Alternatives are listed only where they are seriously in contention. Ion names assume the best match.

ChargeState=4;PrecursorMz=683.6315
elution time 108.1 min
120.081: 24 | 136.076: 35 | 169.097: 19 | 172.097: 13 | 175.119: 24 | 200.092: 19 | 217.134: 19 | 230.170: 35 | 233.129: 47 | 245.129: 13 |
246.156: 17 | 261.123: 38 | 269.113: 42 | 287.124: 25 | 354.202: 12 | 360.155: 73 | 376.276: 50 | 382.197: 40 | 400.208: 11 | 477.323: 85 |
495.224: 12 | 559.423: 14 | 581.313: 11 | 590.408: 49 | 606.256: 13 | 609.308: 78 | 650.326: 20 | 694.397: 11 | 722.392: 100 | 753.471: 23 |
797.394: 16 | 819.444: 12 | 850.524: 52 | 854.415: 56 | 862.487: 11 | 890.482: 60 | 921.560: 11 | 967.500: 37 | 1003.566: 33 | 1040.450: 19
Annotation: 376.276 y1 +K[TMT6plex], 477.323 y2 +T, 590.408 y3 +I, 753.471 y4 +Y, 850.524 y5 +P, 921.560 y6 +A, 609.308 b3 +[TMT6plex]-SYE, 722.392 b4 +L, 819.444 b5 +P, 890.482 b6 +A, 1003.566 b7 +L, 581.313 a3, 694.397 a4, 862.487 a6, 169.097 PA internal, 217.134 PF-CO internal, 233.129 PY-CO internal, 245.129 PF internal, 261.123 PY internal, 360.155 PFD internal, 120.081 imm F, 136.076 imm Y, 230.170 tag ion
Candidate: [TMT6plex]-SYELPALPFDYTALAPYITK[TMT6plex]
Estimated confidence: 99%
Formula: C126[13C]8H201N23[15N]2O35
Bond coverage: 11 of 19

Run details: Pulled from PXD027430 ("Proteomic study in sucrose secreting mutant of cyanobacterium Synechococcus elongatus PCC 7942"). The sample was taken from Synechococcus elongatus PCC 7942 = FACHB-805. The protease used was trypsin. Data were collected on Q Exactive HF.